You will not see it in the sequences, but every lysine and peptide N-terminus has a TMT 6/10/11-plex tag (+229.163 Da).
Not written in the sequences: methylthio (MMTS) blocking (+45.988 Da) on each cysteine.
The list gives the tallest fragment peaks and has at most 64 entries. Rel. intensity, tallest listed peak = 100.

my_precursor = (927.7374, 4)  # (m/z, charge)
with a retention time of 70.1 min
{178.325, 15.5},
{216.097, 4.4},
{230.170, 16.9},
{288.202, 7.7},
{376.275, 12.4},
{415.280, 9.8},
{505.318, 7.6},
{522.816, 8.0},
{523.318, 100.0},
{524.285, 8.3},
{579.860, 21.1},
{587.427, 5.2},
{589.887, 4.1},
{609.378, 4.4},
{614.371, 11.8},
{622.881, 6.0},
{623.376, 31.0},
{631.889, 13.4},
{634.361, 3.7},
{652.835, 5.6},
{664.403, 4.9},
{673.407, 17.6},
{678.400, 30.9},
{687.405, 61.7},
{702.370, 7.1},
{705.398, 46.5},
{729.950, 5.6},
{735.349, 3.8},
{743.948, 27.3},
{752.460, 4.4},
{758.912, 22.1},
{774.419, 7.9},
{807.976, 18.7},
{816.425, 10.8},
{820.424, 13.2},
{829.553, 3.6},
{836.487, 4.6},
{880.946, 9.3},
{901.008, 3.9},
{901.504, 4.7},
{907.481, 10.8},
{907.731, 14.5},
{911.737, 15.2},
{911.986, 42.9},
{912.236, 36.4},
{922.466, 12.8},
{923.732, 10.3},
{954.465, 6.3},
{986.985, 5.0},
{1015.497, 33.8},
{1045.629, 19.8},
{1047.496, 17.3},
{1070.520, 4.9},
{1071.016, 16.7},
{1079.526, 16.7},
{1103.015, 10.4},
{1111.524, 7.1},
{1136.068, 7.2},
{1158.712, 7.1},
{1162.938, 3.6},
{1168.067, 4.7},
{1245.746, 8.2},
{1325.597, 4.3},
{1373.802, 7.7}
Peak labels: 216.097 -> internal SQ, 230.170 -> intact tag, 376.275 -> y1, 415.280 -> b3^2, 505.318 -> y2, 523.318 -> b5^2, 524.285 -> y7^2, 579.860 -> b6^2, 587.427 -> b1, 614.371 -> b7-H2O^2, 623.376 -> b7^2, 634.361 -> y3, 652.835 -> y9^2, 678.400 -> b8-H2O^2, 687.405 -> b8^2, 702.370 -> y10^2, 705.398 -> y4, 743.948 -> b9^2, 758.912 -> y11^2, 807.976 -> b10^2, 816.425 -> y12^2, 820.424 -> y5, 829.553 -> b3, 836.487 -> b11^2, 880.946 -> y13^2, 901.008 -> b12^2, 901.504 -> b12^2 isotope, 911.737 -> prec-CH4SO^4, 911.986 -> prec-CH4SO^4 isotope, 912.236 -> prec-CH4SO^4 2nd isotope, 922.466 -> y14-CH4SO^2, 954.465 -> y14^2, 1015.497 -> y16-CH4SO^2, 1045.629 -> b5, 1047.496 -> y16^2, 1079.526 -> y17-CH4SO^2, 1103.015 -> y17-NH3^2, 1111.524 -> y17^2, 1136.068 -> y18-CH4SO^2, 1158.712 -> b6, 1168.067 -> y18^2, 1245.746 -> b7, 1373.802 -> b8
Match: KLETDISQIQGEM[Oxidation]EDIVQEARN[Deamidated]AEEK (prob. 98%)
Modified residues: oxidation on M13 and deamidation on N22
Formula: C148[13C]12H266N37[15N]3O57S
Error: +0.7 ppm
Explained intensity: 81%
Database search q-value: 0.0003
Neutral mass: 3706.920 Da

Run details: The material is from Mus musculus. Sample details: strain: C57BL/6J; material: quadriceps muscle; extract: TiO2 phosphopeptide enrichment (acetyl-lysine flow-through); sex: male; mixed groups: young, aged, aged + Corylin, pooled reference. Proteolysis was carried out with trypsin. Data acquired on Orbitrap Fusion Lumos.